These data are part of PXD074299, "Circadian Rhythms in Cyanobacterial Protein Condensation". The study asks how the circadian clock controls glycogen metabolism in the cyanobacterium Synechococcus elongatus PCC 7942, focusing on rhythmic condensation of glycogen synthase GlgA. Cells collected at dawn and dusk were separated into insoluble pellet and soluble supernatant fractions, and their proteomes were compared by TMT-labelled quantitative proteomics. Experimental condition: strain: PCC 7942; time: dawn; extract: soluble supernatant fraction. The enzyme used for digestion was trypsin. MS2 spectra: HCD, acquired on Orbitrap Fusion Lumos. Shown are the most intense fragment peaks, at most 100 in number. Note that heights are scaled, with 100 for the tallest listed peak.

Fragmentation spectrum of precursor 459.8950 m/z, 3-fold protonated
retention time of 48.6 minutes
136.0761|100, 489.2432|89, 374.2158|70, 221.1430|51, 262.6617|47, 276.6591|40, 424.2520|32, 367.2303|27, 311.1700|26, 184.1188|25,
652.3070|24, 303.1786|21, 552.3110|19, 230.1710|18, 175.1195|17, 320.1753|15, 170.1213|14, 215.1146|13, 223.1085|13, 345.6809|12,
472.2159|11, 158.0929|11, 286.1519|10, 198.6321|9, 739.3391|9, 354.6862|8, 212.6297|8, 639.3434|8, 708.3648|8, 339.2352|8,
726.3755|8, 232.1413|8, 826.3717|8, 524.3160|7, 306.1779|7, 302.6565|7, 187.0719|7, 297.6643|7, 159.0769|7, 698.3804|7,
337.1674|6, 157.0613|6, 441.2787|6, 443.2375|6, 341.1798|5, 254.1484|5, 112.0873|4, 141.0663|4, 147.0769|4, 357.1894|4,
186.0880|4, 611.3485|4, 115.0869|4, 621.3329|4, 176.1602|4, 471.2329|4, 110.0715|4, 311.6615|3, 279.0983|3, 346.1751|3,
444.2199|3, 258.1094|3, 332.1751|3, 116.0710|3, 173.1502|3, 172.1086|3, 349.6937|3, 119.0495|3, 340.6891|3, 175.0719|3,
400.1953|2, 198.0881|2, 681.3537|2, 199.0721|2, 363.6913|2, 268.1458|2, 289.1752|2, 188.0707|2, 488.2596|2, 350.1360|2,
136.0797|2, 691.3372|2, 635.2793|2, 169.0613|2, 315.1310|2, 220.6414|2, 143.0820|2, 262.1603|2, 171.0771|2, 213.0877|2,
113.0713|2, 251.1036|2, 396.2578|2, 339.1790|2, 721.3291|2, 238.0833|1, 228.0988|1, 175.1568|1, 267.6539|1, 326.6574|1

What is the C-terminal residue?
R, that is, arginine.

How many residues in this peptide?
Length: 11 residues.

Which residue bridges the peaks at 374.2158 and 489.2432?
The residue matching the gap of 115.0274 is asparagine (N) with deamidation, residue mass 115.0269.

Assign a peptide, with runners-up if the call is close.
* [+229.1629]-HGQSSYN[+0.9840]AAGR: near certain, 99%

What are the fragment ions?
Y immonium	136.0761
y5	489.2432
y4	374.2158
b3^2	276.6591
b2	424.2520
b1	367.2303
b4-H2O^2	311.1700
b1^2	184.1188
y6	652.3070
y3	303.1786
b3	552.3110
cleaved tag	230.1710
y1	175.1195
b4^2	320.1753
y2-NH3	215.1146
int SY-CO	223.1085
y5-NH3	472.2159
y1-NH3	158.0929
y3-NH3	286.1519
y7	739.3391
b5-H2O^2	354.6862
b2^2	212.6297
b4	639.3434
b5-H2O	708.3648
a1	339.2352
b5	726.3755
y2	232.1413
y8	826.3717
a3	524.3160
int N[+0.9840]A	187.0719
int N[+0.9840]A-CO	159.0769
a5	698.3804
int SS-H2O	157.0613
R-NH3 immonium	112.0873
int SS-CO	147.0769
y4-NH3	357.1894
int GQ	186.0880
a4	611.3485
int AA-CO	115.0869
b4-H2O	621.3329
H immonium	110.0715
b4-NH3^2	311.6615
int YN[+0.9840]	279.0983
int N[+0.9840]AA	258.1094
int SS	175.0719
b5^2	363.6913
b3-NH3^2	268.1458
int YN[+0.9840]A	350.1360
y6-NH3	635.2793
int N[+0.9840]AAG	315.1310
int AA	143.0820
int SY	251.1036
a2	396.2578
y7-H2O	721.3291
b3-H2O^2	267.6539
y6^2	326.6574